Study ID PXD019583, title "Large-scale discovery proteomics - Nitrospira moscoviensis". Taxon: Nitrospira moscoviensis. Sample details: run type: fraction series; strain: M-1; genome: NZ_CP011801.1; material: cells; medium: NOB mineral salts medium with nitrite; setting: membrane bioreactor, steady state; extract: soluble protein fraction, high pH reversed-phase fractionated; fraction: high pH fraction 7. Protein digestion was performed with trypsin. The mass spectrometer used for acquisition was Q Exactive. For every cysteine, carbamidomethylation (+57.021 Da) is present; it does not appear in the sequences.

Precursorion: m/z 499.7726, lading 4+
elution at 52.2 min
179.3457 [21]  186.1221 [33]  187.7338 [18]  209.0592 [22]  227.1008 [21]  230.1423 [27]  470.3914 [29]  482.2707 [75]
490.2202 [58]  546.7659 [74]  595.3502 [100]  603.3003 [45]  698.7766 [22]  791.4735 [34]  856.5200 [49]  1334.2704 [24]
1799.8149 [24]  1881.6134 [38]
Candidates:
* LRPDLPVILCTGSDQRR, 90%
Modified residues: only the fixed ones; Theoretical neutral mass: 1995.0684 Da; Matched intensity: 58%; Cleavages seen: 6 of 16; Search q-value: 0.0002; Organism: Nitrospira moscoviensis; Measured neutral mass: 1995.061 Da; Order not shown by the fragments: L1-D4, P6-V7, C10-D14, Q15-R17
Ions assigned: 230.1423 [y3^2+], 490.2202 [y8^2+], 546.7659 [y9^2+], 603.3003 [y10^2+], 482.2707 [b4], 595.3502 [b5], 791.4735 [b7]